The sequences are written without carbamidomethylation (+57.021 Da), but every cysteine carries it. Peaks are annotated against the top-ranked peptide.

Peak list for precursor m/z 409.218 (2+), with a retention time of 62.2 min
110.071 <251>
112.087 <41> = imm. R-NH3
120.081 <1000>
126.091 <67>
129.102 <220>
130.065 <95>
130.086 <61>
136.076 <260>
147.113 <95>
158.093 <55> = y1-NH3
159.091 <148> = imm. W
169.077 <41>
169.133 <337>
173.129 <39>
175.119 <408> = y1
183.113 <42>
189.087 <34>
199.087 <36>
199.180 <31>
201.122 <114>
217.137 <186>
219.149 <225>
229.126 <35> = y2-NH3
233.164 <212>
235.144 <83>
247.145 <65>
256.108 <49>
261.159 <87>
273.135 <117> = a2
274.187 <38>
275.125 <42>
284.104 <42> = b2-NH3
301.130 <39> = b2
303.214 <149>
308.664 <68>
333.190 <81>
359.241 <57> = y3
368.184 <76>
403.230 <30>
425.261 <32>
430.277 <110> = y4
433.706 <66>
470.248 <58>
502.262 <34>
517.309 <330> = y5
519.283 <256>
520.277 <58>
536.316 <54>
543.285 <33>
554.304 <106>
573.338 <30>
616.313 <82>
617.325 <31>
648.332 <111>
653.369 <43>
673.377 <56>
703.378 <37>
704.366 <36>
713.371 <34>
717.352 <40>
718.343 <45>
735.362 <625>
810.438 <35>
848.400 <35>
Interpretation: NWSAIAR (99%)
Calculated mass: 816.4242 Da; Observed mass: 816.421 Da

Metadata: Derived from Mus musculus. FASP digestion (TCEP reduction, iodoacetamide alkylation, trypsin/LysC), C18 StageTip desalting; nanoLC on 50 cm C18 column, 150 min gradient, Orbitrap Exploris 480, data-dependent HCD acquisition, label-free quantification. Enzyme used for proteolysis: trypsin. Mass spectrometer Orbitrap Exploris 480, fragmentation HCD.